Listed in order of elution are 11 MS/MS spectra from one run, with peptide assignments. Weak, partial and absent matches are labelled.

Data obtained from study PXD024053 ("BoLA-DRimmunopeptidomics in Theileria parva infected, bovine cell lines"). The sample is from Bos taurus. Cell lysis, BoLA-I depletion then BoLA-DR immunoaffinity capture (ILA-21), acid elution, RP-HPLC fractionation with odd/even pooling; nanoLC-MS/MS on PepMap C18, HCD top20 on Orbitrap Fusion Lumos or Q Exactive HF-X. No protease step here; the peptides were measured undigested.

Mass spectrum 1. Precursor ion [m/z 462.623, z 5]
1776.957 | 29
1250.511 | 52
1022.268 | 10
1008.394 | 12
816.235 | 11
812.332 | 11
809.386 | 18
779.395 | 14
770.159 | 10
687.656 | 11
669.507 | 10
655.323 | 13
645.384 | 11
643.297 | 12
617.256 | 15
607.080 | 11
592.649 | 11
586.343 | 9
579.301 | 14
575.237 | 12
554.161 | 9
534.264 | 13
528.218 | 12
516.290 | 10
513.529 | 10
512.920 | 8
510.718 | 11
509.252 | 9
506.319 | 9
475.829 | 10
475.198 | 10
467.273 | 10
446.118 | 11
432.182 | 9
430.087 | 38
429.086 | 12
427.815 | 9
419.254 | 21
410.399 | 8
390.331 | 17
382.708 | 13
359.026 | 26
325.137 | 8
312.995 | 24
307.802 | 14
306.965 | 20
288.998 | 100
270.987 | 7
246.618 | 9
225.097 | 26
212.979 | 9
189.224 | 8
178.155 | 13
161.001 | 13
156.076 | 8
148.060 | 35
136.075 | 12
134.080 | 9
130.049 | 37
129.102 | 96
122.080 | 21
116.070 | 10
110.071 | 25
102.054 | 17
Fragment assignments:
E immonium	102.054
H immonium	110.071
y1-H2O	130.049
Y immonium	136.075
y1	148.060
b2	225.097
b6++	325.137
b8++	475.198
b9++	510.718
b10++	575.237
b18+++	687.656
b7	812.332
b11	1250.511
Candidate peptides:
#1 SHGTHEYHAETIKNVREATE, 0.90
PTMs: none; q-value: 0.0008

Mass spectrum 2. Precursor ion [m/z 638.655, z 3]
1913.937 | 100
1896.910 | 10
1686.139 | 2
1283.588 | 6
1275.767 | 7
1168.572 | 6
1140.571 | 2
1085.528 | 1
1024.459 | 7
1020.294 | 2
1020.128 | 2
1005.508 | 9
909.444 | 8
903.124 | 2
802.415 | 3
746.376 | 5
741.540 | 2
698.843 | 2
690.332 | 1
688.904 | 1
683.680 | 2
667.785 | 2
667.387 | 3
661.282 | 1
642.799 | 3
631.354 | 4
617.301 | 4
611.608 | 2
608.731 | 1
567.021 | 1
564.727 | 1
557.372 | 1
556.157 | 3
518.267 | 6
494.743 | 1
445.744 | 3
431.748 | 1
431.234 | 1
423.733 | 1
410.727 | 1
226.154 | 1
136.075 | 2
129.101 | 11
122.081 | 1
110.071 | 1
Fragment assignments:
Y immonium	136.075
y4	431.234
b7++	445.744
b8-NH3++	494.743
y5	518.267
y6	631.354
b11-NH3++	690.332
b11++	698.843
y7	746.376
b6-NH3	802.415
y8	909.444
b8	1005.508
y9	1024.459
a9	1140.571
b9	1168.572
b10	1283.588
precursor	1913.937
Candidate peptides:
#1 RKEKYNADYDLSARQG, 0.90
PTMs: none; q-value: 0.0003

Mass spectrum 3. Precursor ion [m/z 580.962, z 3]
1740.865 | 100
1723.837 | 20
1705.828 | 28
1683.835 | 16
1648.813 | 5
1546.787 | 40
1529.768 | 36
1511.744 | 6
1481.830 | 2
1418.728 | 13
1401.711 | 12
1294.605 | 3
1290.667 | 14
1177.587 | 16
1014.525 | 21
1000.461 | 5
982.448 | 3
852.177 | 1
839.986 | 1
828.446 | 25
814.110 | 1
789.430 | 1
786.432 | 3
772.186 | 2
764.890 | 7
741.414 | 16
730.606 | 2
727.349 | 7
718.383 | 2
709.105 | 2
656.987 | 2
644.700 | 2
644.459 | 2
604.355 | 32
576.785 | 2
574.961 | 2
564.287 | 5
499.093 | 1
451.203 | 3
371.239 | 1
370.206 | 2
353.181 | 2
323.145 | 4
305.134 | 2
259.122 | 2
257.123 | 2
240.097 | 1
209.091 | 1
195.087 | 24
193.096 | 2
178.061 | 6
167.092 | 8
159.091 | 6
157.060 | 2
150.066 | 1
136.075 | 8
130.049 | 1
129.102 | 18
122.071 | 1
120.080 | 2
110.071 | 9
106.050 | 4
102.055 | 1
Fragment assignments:
H immonium	110.071
F immonium	120.080
Y immonium	136.075
W immonium	159.091
a2	167.092
b2	195.087
internal QQ	257.123
b3-H2O	305.134
b3	323.145
internal QQL	370.206
b4	451.203
b5	564.287
precursor-H2O+++	574.961
y5	604.355
b6	727.349
y6	741.414
y12-H2O++	764.890
y7	828.446
b8-H2O	982.448
b8	1000.461
y8	1014.525
y9	1177.587
y10	1290.667
y11-NH3	1401.711
y11	1418.728
y12-NH3	1529.768
y12	1546.787
b13-NH3	1648.813
y13	1683.835
precursor	1740.865
Candidate peptides:
#1 GHQQLYWSHPRKFG, 0.99
PTMs: none; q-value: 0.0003

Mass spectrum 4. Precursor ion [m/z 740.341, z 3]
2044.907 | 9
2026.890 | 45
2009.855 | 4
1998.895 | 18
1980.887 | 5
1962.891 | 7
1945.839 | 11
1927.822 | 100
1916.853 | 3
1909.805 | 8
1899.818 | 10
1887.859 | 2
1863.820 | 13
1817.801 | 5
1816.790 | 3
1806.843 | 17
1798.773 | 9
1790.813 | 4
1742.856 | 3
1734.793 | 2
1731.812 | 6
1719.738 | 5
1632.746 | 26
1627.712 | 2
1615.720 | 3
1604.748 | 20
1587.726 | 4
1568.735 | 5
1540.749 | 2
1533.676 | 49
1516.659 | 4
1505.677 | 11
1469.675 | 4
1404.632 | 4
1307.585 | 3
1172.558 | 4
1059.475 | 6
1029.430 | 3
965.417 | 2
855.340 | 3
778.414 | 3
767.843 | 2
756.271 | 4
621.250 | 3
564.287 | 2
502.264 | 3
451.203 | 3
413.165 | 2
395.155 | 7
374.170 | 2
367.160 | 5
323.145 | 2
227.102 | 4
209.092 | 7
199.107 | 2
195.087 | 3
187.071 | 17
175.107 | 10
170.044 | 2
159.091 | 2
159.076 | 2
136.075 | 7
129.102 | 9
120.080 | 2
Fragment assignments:
F immonium	120.080
Y immonium	136.075
internal GE-CO	159.076
y2	175.107
internal GE	187.071
internal HG	195.087
a2	199.107
b2-H2O	209.092
b2	227.102
internal PEF	374.170
b4-H2O	395.155
b4	413.165
internal PEFK	502.264
b6-H2O	621.250
internal PEFKYI	778.414
y10	1029.430
b9-H2O	1059.475
b10-H2O	1172.558
b14-H2O	1627.712
y16-CH4SO	1742.856
b16-H2O	1798.773
y16	1806.843
b16	1816.790
b16 M+1	1817.801
b17-H2O	1927.822
b17	1945.839
b18-H2O	2026.890
b18	2044.907
Candidate peptides:
#1 EPGEPEFKYIGNM(+15.99)HGNEVVG, 0.90
PTMs: oxidation on M13; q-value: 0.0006

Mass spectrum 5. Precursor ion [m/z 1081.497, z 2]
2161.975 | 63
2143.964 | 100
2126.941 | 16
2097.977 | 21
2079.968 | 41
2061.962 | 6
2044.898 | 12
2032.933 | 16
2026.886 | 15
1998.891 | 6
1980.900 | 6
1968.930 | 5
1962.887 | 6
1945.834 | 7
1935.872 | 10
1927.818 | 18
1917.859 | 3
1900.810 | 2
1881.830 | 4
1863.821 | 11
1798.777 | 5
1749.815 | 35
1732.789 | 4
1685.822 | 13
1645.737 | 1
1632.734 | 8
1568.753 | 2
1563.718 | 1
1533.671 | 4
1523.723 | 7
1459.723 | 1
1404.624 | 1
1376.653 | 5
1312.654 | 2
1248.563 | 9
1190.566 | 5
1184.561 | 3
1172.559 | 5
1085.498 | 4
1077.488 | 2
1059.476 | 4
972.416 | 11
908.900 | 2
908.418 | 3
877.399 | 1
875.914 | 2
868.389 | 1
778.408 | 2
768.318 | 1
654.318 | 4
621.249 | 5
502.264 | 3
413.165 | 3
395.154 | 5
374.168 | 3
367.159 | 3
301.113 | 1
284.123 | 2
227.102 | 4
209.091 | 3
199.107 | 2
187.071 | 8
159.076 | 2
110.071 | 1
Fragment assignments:
H immonium	110.071
a2	199.107
b2-H2O	209.091
b2	227.102
b3	284.123
internal GNE	301.113
internal PEF	374.168
b4-H2O	395.154
b4	413.165
internal PEFK	502.264
b6-H2O	621.249
y6	654.318
b7-H2O	768.318
internal PEFKYI	778.408
y9-CH4SO	908.418
b16++	908.900
y9	972.416
b9-H2O	1059.476
b9	1077.488
y10	1085.498
b10-H2O	1172.559
y11-CH4SO	1184.561
b10	1190.566
y11	1248.563
y12-CH4SO	1312.654
y12	1376.653
y13-CH4SO	1459.723
y13	1523.723
b14	1645.737
y15-CH4SO	1685.822
y15-NH3	1732.789
y15	1749.815
b16-H2O	1798.777
b17-CH4SO	1881.830
y17-H2O	1917.859
b17-H2O	1927.818
y17	1935.872
b17	1945.834
y18-CH4SO	1968.930
b18-CH4SO	1980.900
b18-H2O	2026.886
y18	2032.933
b18	2044.898
precursor	2161.975
Candidate peptides:
#1 EPGEPEFKYIGNM(+15.99)HGNEVV, 0.99
PTMs: oxidation on M13; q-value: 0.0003

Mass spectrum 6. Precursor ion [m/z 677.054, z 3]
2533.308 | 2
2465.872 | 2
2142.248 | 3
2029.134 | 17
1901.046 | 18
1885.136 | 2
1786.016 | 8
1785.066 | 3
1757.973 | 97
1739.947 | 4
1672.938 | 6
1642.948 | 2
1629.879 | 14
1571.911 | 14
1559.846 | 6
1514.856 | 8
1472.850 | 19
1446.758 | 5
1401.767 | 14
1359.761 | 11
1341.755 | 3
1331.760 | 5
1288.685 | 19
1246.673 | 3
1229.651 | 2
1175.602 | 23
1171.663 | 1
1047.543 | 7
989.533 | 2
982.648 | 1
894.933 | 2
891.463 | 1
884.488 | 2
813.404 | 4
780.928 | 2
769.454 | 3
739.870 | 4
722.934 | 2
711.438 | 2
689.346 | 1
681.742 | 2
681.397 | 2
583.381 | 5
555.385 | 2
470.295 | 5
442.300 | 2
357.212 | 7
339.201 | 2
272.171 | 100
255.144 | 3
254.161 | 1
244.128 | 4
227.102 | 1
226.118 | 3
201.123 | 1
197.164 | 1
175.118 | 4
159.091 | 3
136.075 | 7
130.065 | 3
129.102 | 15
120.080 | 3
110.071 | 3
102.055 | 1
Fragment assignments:
Y immonium	136.075
y1	175.118
b2-H2O	226.118
b2-NH3	227.102
b2	244.128
y2-H2O	254.161
y2-NH3	255.144
y2	272.171
b3-H2O	339.201
b3	357.212
a4	442.300
b4	470.295
a5	555.385
b5	583.381
b6	711.438
b8	989.533
b10-NH3	1229.651
b10	1246.673
a11	1331.760
b11-H2O	1341.755
b11	1359.761
y12	1446.758
b12	1472.850
y13	1559.846
b13	1571.911
b14	1642.948
y14	1672.938
b15	1757.973
y15	1786.016
y16	1901.046
precursor	2029.134
Candidate peptides:
#1 KDILIQYDRTLLVADPR, 0.50
#2 KDIIIQYDRTLLVADPR, 0.50
Leucine and isoleucine cannot be told apart here.

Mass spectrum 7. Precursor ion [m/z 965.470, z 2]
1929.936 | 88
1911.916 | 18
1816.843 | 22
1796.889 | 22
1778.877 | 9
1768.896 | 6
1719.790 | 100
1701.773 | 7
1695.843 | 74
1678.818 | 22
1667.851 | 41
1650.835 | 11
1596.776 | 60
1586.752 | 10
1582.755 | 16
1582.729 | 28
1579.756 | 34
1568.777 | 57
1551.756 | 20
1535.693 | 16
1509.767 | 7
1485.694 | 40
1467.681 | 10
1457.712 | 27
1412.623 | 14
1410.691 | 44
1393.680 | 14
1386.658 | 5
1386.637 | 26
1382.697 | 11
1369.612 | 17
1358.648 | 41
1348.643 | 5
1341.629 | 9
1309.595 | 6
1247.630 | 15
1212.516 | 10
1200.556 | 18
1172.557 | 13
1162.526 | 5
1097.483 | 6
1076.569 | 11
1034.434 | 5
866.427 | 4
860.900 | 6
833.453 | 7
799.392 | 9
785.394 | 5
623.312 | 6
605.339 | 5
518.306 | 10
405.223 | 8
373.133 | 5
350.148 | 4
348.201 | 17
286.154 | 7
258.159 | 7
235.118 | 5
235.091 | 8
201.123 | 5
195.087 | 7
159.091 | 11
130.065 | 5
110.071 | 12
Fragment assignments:
H immonium	110.071
W immonium	159.091
internal HG	195.087
internal LS	201.123
y2	235.091
internal PH	235.118
internal WV-CO	258.159
internal WV	286.154
b3	348.201
internal YW	350.148
b4	405.223
b5	518.306
b6	605.339
b8	833.453
b10	1076.569
y9	1097.483
y10	1212.516
b12	1247.630
a13	1382.697
b13-NH3	1393.680
b13	1410.691
y12	1412.623
a14	1568.777
b14-NH3	1579.756
y14	1582.729
b14	1596.776
a15	1667.851
b15-NH3	1678.818
b15	1695.843
y15-H2O	1701.773
y15	1719.790
a16	1768.896
b16-H2O	1778.877
b16	1796.889
y16	1816.843
precursor	1929.936
Candidate peptides:
#1 LPHGLSIDKDGNYWVTD, 0.99
PTMs: none; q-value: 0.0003

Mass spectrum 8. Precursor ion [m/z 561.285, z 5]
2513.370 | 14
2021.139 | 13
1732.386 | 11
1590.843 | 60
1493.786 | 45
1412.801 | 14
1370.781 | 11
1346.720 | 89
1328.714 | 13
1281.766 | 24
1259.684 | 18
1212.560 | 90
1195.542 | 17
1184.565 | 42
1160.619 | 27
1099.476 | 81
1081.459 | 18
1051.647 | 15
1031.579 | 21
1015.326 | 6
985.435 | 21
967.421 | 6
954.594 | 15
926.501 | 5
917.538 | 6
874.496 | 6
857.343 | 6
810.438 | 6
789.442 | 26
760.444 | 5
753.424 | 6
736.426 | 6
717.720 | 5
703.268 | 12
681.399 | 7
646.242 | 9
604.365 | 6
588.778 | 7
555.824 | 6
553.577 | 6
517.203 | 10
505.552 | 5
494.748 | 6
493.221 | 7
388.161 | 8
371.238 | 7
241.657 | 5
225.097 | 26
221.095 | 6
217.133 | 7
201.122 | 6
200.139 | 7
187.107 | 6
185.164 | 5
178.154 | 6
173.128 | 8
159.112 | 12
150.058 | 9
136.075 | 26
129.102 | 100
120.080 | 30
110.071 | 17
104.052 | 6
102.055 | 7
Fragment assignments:
E immonium	102.055
M immonium	104.052
H immonium	110.071
F immonium	120.080
Y immonium	136.075
y1	150.058
internal SV-CO	159.112
internal SV	187.107
y2	221.095
b2	225.097
b3	388.161
b9++	493.221
b4	517.203
b5	646.242
b6	703.268
y6	789.442
b8	857.343
y7	917.538
b9-H2O	967.421
b9	985.435
y8	1031.579
b10-H2O	1081.459
b10	1099.476
y9	1160.619
a11	1184.565
b11-NH3	1195.542
b11	1212.560
y10	1259.684
y11-H2O	1328.714
y11	1346.720
y12	1493.786
y13	1590.843
Candidate peptides:
#1 SHYEEGPGKNIPFSVENKWRLLAM, 0.98
PTMs: none; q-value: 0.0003

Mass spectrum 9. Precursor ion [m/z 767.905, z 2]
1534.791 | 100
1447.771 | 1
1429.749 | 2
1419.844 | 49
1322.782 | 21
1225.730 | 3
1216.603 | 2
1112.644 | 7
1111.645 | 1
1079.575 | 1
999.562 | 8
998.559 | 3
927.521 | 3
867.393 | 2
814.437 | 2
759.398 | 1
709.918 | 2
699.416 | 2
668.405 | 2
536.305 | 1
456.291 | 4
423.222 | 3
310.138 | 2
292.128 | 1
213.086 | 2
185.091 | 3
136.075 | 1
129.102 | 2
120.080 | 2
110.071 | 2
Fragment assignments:
F immonium	120.080
y6	668.405
precursor-NH3++	759.398
b7	867.393
b10-NH3	1216.603
b12	1429.749
Candidate peptides:
#1 DSRFVFDRPLPVS, 0.60
Further peaks fit a co-eluting peptide: DPPLIALDKDAPLR (2+, m/z 767.44): b2 213.086, b3 310.138, b4 423.222, y4 456.291, b5 536.305, y6 699.416, y7 814.437, y8 927.521, y9 998.559, y10 1111.645

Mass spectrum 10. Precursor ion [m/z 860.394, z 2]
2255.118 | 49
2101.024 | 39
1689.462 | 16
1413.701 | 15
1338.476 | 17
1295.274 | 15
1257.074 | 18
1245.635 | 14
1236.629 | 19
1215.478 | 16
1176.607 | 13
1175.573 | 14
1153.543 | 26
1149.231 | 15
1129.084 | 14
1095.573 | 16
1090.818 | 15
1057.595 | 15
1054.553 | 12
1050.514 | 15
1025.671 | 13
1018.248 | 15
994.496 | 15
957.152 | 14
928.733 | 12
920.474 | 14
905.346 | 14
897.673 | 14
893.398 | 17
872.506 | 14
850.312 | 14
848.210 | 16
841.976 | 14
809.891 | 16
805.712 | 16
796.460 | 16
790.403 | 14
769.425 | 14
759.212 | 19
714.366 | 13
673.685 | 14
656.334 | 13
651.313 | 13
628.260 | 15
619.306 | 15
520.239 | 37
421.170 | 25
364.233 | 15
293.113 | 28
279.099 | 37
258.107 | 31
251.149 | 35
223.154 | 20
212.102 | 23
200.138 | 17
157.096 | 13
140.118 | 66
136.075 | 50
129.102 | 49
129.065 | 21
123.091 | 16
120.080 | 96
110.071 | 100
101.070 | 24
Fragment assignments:
a2	101.070
F immonium	120.080
b2	129.065
Y immonium	136.075
b3	258.107
y2	279.099
b4	421.170
b5	520.239
b6	619.306
y5	628.260
Candidate peptides:
#1 GAEYVVESTGVFTTME, 0.90
PTMs: none; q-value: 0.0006

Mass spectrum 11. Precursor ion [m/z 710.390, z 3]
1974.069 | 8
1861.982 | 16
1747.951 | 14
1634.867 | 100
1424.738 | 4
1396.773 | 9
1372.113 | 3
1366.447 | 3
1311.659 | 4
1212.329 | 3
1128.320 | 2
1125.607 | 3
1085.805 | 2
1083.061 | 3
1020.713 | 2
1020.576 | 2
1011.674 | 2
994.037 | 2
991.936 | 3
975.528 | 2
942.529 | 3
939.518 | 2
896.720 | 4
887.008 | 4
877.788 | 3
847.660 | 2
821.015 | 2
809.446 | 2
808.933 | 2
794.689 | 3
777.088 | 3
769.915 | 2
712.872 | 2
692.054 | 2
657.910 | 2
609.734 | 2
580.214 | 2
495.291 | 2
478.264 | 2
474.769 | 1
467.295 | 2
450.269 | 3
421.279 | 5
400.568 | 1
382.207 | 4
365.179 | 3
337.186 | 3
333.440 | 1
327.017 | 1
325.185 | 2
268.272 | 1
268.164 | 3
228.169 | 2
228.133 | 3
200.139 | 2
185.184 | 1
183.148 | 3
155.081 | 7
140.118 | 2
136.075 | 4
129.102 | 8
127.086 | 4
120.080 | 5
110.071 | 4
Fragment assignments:
a2	127.086
Y immonium	136.075
b2	155.081
internal LN-CO	200.139
internal LN	228.133
b3	268.164
internal PLN	325.185
b4-NH3	365.179
b4	382.207
a5	467.295
b5-NH3	478.264
b5	495.291
y13++	712.872
y15-H2O++	808.933
y12	1311.659
y13	1424.738
y15	1634.867
y16	1747.951
y17	1861.982
Candidate peptides:
#1 GPLNIPLLADVTRKLSSDYG, 0.90
PTMs: none; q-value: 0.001